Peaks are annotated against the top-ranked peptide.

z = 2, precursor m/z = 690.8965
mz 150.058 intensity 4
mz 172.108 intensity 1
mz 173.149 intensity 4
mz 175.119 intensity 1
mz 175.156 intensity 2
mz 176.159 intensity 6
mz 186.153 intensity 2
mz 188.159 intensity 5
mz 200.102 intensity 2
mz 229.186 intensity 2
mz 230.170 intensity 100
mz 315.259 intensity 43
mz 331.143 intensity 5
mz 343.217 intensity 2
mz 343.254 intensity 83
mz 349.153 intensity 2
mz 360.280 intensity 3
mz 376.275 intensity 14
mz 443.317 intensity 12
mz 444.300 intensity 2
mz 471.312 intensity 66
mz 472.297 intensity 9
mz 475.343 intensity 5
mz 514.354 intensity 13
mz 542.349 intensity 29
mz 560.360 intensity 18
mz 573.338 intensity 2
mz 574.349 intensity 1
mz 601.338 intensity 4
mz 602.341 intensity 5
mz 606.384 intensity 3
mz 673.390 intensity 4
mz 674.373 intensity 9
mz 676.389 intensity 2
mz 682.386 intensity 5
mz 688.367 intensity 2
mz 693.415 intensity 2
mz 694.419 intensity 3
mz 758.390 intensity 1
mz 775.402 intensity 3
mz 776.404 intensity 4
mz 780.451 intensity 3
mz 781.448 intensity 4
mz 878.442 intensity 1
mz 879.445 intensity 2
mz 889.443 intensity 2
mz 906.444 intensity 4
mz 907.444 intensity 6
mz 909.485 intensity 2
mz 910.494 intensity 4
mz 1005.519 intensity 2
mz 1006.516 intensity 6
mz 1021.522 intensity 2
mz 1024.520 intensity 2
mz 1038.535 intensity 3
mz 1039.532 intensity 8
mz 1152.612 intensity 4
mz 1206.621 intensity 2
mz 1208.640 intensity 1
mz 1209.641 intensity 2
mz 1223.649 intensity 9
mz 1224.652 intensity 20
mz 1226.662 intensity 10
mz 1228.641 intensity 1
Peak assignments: y1+ +K[+229.1629] at 376.275 | y2+ +V at 475.343 | y3+ +M at 606.384 | y4+ +S at 693.415 | y5+ +S at 780.451 | y6+ +E at 909.485 | y7+ +E at 1038.535 | b1+ +[+229.1629]-I at 343.254 | b2+ +E at 472.297 | b3+ +E at 601.338 | b4+ +S at 688.367 | b5+ +S at 775.402 | b6+ +M at 906.444 | b7+ +V at 1005.519 | y4-NH3+ at 676.389 | a1+ at 315.259 | a2+ at 444.300 | a3+ at 573.338 | a6+ at 878.442 | precursor-NH3++ at 682.386 | intact tag at 230.170
Top candidate: [+229.1629]-IEESSMVK[+229.1629] (prob. 99%)
Formula: C54[13C]8H107N11[15N]2O19S
Calculated monoisotopic mass: 1379.7736 Da
Precursor mass error: +3.5 ppm
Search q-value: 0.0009
Protein: Neurofilament medium polypeptide (Nefm, P08553)
Protein positions: 208-215
Order not shown by the fragments: none

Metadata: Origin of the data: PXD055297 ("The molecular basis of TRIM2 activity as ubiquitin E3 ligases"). The study covers Homo sapiens and Mus musculus. Cleaved with trypsin. Peptides were fragmented with HCD.